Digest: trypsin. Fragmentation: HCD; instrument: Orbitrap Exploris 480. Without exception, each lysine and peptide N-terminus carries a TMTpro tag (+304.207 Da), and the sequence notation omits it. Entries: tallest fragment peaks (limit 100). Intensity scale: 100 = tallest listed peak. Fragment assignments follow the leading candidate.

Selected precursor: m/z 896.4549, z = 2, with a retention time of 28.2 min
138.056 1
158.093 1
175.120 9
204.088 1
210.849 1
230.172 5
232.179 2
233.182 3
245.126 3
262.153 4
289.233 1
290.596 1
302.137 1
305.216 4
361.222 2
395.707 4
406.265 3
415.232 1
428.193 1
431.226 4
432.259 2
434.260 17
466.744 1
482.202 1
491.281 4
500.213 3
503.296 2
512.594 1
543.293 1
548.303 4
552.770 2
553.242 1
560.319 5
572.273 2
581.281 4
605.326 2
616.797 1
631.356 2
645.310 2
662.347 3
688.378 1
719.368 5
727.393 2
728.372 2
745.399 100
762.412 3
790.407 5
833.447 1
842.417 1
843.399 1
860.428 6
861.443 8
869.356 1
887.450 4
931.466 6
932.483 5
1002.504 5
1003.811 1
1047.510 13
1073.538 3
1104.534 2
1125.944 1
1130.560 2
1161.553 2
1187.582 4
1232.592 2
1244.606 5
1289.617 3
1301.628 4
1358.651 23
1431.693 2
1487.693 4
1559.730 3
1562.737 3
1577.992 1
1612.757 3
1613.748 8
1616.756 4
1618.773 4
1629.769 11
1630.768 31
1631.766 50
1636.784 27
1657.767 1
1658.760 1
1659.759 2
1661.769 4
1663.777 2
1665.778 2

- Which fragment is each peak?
  175.120 y1, 262.153 y2, 361.222 y3, 432.259 y4, 503.296 y5, 560.319 y6, 631.356 y7, 688.378 y8, 745.399 y9, 860.428 y10, 931.466 y11, 1002.504 y12, 1073.538 y13, 1130.560 y14, 1187.582 y15, 1244.606 y16, 1301.628 y17, 1358.651 y18, 434.260 b1, 491.281 b2, 548.303 b3, 605.326 b4, 662.347 b5, 719.368 b6, 790.407 b7, 861.443 b8, 932.483 b9, 1047.510 b10, 1104.534 b11, 1161.553 b12, 1232.592 b13, 1289.617 b14, 1431.693 b16, 158.093 y1-NH3, 245.126 y2-NH3, 415.232 y4-NH3, 543.293 y6-NH3, 727.393 y9-H2O, 728.372 y9-NH3, 842.417 y10-H2O, 843.399 y10-NH3, 406.265 a1, 762.412 a7, 833.447 a8, 887.450 precursor-H2O++, 305.216 intact tag

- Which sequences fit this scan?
  EGGGGGAAADGGAGAAVSR
Confidence in the match: 99%

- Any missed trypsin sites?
  None.

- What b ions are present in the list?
  b1, b2, b3, b4, b5, b6, b7, b8, b9, b10, b11, b12, b13, b14 and b16.

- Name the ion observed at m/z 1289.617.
  The signal at m/z 1289.617 is annotated b14: the first 14 residues (EGGGGGAAADGGAG), charge 1+.

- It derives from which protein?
  Kinase suppressor of Ras 1 (Ksr1, Q61097), residues 16 to 34.